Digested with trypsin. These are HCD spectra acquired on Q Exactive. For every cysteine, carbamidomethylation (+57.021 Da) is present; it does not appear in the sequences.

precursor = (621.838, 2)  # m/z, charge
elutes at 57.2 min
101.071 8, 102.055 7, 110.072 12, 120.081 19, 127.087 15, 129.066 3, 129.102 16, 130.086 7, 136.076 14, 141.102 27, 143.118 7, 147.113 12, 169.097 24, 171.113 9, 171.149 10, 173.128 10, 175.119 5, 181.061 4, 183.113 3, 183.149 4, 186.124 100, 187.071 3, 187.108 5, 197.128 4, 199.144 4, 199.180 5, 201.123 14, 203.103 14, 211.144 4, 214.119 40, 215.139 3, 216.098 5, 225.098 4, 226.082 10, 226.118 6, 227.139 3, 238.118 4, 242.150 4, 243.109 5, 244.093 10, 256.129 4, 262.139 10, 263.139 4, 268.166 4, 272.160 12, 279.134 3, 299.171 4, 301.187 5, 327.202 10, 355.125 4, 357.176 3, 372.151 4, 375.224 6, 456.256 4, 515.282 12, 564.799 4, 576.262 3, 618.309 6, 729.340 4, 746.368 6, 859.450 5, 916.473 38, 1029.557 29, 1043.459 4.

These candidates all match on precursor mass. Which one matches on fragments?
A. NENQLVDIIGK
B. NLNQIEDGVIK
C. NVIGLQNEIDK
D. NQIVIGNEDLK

(C)

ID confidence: 0.99
Peak identities: y1 147.113; y2 262.139; y3 375.224; y5 618.309; y6 746.368; y7 859.450; y8 916.473; y9 1029.557; y9^2 515.282; b2 214.119; b3 327.202; y1-18 129.102; y1-17 130.086; y6-17 729.340; a2 186.124; internal IG-28 143.118; internal IG 171.113; internal NE-28 216.098; internal NE-18 226.082; internal LQ 242.150; internal QN 243.109; internal NE 244.093; internal GLQ 299.171; internal NEI 357.176; internal QNE 372.151; imm. Q 101.071; imm. E 102.055